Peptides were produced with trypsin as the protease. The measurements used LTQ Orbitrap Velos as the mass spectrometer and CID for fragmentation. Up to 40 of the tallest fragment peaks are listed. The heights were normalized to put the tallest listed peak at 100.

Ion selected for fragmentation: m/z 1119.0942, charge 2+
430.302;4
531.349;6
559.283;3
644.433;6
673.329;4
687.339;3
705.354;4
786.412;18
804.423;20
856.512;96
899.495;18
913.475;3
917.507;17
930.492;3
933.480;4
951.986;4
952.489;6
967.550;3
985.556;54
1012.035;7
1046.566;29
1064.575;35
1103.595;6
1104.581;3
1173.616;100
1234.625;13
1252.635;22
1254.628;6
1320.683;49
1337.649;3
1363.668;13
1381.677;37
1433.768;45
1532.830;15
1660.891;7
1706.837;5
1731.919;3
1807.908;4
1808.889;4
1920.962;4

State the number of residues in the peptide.
Number of residues: 21.

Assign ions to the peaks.
430.302 → y4
531.349 → y5
644.433 → y6
856.512 → y8
985.556 → y9
1173.616 → y11
1320.683 → y12
1433.768 → y13
1532.830 → y14
1660.891 → y15
1731.919 → y16
930.492 → y18²⁺
1012.035 → y19²⁺
705.354 → b7
804.423 → b8
917.507 → b9
1064.575 → b10
1252.635 → b12
1381.677 → b13
1706.837 → b16
1920.962 → b18
967.550 → y9-H2O
559.283 → b6-H2O
687.339 → b7-H2O
786.412 → b8-H2O
899.495 → b9-H2O
1046.566 → b10-H2O
1103.595 → b11-H2O
1234.625 → b12-H2O
1363.668 → b13-H2O

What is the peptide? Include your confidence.
#1 LTYGAAQVLFGMEPDLTLLGK, 0.99

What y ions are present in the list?
y4, y5, y6, y8, y9, y11, y12, y13, y14, y15, y16, y18 and y19.

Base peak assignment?
The peak at m/z 1173.616 comes from y11, that is, the last 11 residues (GMEPDLTLLGK), charge 1+.

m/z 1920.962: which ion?
Ion: b18. m/z: 1920.962. Corresponds to the first 18 residues (LTYGAAQVLFGMEPDLTL), charge 1+.